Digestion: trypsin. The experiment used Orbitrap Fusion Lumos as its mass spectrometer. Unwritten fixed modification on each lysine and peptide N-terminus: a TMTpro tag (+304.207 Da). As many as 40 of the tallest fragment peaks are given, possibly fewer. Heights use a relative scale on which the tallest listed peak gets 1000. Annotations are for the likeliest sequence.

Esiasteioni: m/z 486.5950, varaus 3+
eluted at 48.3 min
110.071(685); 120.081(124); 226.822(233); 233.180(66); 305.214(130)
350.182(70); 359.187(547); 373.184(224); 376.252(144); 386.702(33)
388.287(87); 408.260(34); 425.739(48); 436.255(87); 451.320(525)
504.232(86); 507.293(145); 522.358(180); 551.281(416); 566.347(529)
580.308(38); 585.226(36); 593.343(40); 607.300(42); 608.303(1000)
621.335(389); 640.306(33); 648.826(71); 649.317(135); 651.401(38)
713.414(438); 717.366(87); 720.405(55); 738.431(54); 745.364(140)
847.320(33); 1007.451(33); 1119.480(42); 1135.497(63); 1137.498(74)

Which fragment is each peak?
- H immonium, 110.07
- F immonium, 120.08
- whole tag, 305.21
- b4++, 373.18
- a1, 408.26
- y4++, 425.74
- b1, 436.26
- y1, 451.32
- b6++, 504.23
- b2, 551.28
- y2, 566.35
- a3, 580.31
- b3, 608.30
- y3, 713.41
- a4, 717.37
- b4, 745.36
- b6, 1007.45

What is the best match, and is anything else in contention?
MDGHFDK - near certain, 99%

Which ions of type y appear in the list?
y1, y2, y3 and y4.